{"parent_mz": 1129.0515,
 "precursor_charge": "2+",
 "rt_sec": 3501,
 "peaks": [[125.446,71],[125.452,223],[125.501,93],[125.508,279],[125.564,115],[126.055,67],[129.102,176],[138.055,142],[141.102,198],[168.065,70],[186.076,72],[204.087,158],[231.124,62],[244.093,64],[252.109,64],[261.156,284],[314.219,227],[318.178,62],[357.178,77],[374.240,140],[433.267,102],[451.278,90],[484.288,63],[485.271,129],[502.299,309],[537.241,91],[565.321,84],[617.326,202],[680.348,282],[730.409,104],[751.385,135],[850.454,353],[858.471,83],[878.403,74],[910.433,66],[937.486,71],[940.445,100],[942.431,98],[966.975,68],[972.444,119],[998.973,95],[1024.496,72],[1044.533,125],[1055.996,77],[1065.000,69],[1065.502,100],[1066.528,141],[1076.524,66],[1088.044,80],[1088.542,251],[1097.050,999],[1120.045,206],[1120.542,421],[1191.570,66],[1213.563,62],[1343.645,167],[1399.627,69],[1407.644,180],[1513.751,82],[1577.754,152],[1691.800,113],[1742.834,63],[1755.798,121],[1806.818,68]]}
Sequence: KK[+57.0215]HNDAVSEM[+15.9949]GEQLDQLNK, possible, 40% / [+57.0215]-KKHNDAVSEM[+15.9949]GEQLDQLNK, unlikely, 25% / KKH[+57.0215]NDAVSEM[+15.9949]GEQLDQLNK, unlikely, 10%
The fragments leave the site open.
Neutral mass: 2256.088 Da
Fragment matches for the leading candidate:
y1-H2O+ 129.102
int(DQ) 244.093
int(HN) 252.109
y2+ 261.156
b2+ 314.219
int(QLD) 357.178
y3+ 374.240
b3-H2O+ 433.267
b3+ 451.278
y4-H2O+ 484.288
y4-NH3+ 485.271
y4+ 502.299
b4+ 565.321
y5+ 617.326
b5+ 680.348
y6+ 730.409
b6+ 751.385
b7+ 850.454
y7+ 858.471
b15++ 878.403
b8+ 937.486
y17-CH4SO++ 940.445
b16++ 942.431
y17++ 972.444
b17++ 998.973
y9+ 1044.533
b18++ 1055.996
y18++ 1065.000
y18++ 13C 1065.502
b9+ 1066.528
p-CH4SO++ 1097.050
p-H2O++ 1120.045
p-NH3++ 1120.542
y10+ 1191.570
b10+ 1213.563
y12-CH4SO+ 1343.645
b12+ 1399.627
y12+ 1407.644
y14-CH4SO+ 1513.751
y14+ 1577.754
b15-CH4SO+ 1691.800
b15+ 1755.798
y16+ 1806.818

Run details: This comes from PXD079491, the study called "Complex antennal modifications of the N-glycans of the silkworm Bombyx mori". The specimen is from Bombyx mori. Sample details: extract: HILIC glycopeptide enrichment, trypsin in-solution digest. Enzyme used for proteolysis: trypsin. Fragmentation: HCD; instrument: Q Exactive HF.